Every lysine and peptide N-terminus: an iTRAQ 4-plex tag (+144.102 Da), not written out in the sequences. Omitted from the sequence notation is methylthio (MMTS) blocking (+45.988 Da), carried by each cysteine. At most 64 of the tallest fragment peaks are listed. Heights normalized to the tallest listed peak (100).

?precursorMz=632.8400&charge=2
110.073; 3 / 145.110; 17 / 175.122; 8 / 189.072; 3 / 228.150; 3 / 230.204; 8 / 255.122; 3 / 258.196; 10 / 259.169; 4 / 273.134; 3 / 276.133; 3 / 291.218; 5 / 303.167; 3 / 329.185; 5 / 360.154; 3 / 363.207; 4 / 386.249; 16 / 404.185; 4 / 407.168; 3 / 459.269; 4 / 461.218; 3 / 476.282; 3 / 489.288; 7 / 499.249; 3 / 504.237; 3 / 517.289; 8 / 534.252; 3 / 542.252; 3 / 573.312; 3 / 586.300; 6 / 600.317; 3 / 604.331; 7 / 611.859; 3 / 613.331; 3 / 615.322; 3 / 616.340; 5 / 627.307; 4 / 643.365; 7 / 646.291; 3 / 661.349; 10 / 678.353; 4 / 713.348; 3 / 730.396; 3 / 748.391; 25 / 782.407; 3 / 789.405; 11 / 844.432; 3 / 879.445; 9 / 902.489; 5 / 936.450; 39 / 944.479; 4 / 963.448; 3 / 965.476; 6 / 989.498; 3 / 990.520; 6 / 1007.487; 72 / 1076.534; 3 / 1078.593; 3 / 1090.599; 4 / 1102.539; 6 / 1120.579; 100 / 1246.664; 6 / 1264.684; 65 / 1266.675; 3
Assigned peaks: 175.122 is y1 +R, 476.282 is y4 +LST, 748.391 is y7 +SGQ, 879.445 is y8 +M, 936.450 is y9 +G, 1007.487 is y10 +A, 258.196 is b1 +L, 386.249 is b3 +AG, 517.289 is b4 +M, 604.331 is b5 +S, 661.349 is b6 +G, 789.405 is b7 +Q, 902.489 is b8 +L, 730.396 is y7-H2O, 989.498 is y10-H2O, 1264.684 is p, 329.185 is internal QLS, 145.110 is intact tag
ID: LAGMSGQLSTR [99%]
Mods: only the fixed ones | Precursor error: -5.7 ppm | Intensity explained: 54% | Cleavages seen: 9 of 10 | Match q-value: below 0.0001 | Neutral mass: 1263.665 Da

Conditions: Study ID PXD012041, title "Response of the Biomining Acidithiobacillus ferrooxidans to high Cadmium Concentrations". Source organism: Acidithiobacillus ferrooxidans ATCC 53993. Experimental condition: strain: ATCC 53993; material: cells; itraq mix: control (114), adapted to 100 mM CdSO4 (115), 60 min shock in 75 mM CdSO4 (116). Enzymatic digestion was performed using trypsin. Tandem mass spectra were obtained on TripleTOF 5600.